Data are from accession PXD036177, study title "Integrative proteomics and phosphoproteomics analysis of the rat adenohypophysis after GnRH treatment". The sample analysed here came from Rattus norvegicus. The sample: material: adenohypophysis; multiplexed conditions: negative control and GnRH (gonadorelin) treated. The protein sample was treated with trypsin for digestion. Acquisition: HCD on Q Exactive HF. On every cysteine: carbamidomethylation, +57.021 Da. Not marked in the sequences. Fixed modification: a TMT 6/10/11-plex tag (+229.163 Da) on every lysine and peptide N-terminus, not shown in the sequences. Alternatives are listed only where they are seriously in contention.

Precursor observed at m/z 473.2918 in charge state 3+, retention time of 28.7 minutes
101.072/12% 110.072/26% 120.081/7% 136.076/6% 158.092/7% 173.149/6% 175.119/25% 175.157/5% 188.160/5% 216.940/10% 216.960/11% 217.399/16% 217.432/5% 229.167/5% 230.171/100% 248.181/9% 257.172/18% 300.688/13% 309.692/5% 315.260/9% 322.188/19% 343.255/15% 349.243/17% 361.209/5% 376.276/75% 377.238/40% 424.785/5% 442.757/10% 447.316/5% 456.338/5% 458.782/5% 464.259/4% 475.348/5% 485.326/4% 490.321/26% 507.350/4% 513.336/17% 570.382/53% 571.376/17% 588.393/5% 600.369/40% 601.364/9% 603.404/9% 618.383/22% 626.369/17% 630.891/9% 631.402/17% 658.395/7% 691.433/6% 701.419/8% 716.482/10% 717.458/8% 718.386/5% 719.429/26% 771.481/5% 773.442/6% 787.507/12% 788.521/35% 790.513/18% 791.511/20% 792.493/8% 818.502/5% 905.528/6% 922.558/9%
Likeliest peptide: FIQTVSHK, 0.99
PTMs: only the fixed ones; Chemical formula: C60[13C]8H110N14[15N]2O16; Precursor mass error: +2.9 ppm; Matched intensity: 50%; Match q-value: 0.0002; Protein match: von Willebrand factor A domain-containing protein 8 (Vwa8, A0A0G2K3W1); Residues: 420-427; Organism: Rattus norvegicus; Measured neutral mass: 1416.854 Da; Order taken from the database: none
Fragment annotation:
  230.171 cleaved tag
  376.276 y1
  377.238 b1
  600.369 y3
  110.072 immonium H
  490.321 b2
  719.429 b4
  618.383 b3
  257.172 y2++
  349.243 a1
  513.336 y2
  300.688 y3++
  101.072 immonium Q
  601.364 b3-NH3
  701.419 b4-H2O
  120.081 immonium F
  691.433 a4
  905.528 b6
  818.502 b5